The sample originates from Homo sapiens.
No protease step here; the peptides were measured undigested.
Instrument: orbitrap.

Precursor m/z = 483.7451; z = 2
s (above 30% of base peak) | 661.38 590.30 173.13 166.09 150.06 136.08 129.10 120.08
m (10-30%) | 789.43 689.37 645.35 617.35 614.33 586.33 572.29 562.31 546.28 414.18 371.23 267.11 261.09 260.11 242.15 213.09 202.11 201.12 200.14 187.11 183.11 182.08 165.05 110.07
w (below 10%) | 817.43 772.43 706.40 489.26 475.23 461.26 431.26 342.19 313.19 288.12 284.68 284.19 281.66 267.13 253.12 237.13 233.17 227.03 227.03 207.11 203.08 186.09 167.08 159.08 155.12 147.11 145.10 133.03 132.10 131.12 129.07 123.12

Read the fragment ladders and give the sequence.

Neutral mass 965.476 Da (precursor m/z 483.7451, 2+).

b ladder, read from the N-terminal end, beginning with a proton (1.007):
b2 186.09: +185.08 = possibly A + N, or G + Q (order not shown)
b3 342.19: +156.10 = R
b4 489.26: +147.07 = F
b5 590.30: +101.04 = T
b6 689.37: +99.07 = V
b7 817.43: +128.06 = Q
(MH+ - H2O) less the final b ion: 131.04 = M

These singly charged ions give only part of the sequence: [185.08]RFTVQM.

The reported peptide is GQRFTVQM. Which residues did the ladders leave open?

GQ weighs 185.080, for the gap of 185.08.
Calculated mass 965.475 Da; observed 965.476 Da.

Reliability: firm, 99%
Peak labels:
- imm. F, 120.08
- y1, 150.06
- b2, 186.09
- y2-H2O, 260.11
- y2-NH3, 261.09
- b3, 342.19
- a4, 461.26
- precursor-NH3²⁺, 475.23
- b4, 489.26
- a5, 562.31
- b5-H2O, 572.29
- b5, 590.30
- a6, 661.38
- b6, 689.37
- a7, 789.43
- b7, 817.43